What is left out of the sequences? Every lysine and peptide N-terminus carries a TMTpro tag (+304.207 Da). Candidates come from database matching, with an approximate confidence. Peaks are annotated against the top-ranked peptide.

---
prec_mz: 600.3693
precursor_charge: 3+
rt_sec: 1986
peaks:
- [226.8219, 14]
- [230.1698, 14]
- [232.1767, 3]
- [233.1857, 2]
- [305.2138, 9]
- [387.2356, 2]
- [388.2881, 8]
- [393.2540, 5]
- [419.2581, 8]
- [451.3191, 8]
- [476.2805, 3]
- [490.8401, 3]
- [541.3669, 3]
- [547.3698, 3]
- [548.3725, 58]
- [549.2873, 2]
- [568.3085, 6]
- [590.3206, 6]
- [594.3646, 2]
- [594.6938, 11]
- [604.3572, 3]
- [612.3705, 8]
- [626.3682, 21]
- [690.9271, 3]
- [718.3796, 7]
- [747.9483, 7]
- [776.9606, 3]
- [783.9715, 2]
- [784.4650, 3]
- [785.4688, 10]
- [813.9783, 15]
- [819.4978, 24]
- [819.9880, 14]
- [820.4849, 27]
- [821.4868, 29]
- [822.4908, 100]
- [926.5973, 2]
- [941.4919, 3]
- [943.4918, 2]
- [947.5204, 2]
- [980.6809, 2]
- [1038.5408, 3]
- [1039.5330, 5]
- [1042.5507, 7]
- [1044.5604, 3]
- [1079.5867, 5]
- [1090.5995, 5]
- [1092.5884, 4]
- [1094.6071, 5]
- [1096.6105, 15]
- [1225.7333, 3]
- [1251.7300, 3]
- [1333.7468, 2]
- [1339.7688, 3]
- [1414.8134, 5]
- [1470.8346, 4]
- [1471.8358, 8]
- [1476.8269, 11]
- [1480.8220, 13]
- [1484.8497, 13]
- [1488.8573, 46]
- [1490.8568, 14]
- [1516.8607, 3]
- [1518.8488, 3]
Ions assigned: 305.2138 [whole tag], 419.2581 [b1], 451.3191 [y1], 476.2805 [b2], 490.8401 [y3²⁺], 541.3669 [y4²⁺], 548.3725 [y2], 590.3206 [b3], 594.3646 [precursor-H2O³⁺], 594.6938 [precursor-NH3³⁺], 626.3682 [b6²⁺], 690.9271 [y7²⁺], 718.3796 [b4], 980.6809 [y3], 1251.7300 [b6]
Interpretation: NGNQTKPK
ID confidence: confident
PTMs: only the fixed ones
Calculated monoisotopic mass: 1798.0883 Da
Bond coverage: 7 of 7
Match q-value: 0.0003

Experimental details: The protease here was trypsin. The mass spectrometer was Orbitrap Fusion Lumos.